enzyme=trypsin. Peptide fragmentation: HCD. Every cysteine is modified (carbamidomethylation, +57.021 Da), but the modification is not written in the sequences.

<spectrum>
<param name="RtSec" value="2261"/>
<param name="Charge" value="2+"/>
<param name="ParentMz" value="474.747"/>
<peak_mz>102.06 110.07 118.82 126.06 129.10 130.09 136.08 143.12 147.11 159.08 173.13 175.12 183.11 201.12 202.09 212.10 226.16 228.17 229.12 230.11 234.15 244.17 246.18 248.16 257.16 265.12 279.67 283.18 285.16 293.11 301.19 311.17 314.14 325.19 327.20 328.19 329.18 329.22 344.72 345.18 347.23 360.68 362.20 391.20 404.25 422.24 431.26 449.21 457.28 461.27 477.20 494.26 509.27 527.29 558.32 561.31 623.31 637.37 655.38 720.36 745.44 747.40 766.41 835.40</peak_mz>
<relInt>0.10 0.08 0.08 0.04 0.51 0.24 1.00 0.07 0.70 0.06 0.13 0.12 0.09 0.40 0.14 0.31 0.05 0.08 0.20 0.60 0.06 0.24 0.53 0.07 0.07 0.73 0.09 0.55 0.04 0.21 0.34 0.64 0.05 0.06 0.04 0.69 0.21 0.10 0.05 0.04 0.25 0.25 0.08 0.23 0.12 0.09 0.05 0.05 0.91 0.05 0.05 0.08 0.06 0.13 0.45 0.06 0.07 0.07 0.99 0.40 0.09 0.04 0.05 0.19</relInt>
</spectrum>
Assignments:
y1+ +K	147.11
y2+ +T	248.16
y3+ +V	347.23
y6+ +NCV	720.36
y7+ +D	835.40
b2+ +LD	229.12
y1-H2O+	129.10
y1-NH3+	130.09
y3-H2O+	329.22
a2+	201.12
Top hit: LDNCVVTK (prob. 0.90)
Cleavages seen: 5 of 7
Measured neutral mass: 947.479 Da
Order not shown by the fragments: N3-V5
Probably mixed in: YEPPVQSK (2+, m/z 474.25): y2+ 234.15, b2+ 293.11, y3+ 362.20, y4+ 461.27, y5+ 558.32, y6+ 655.38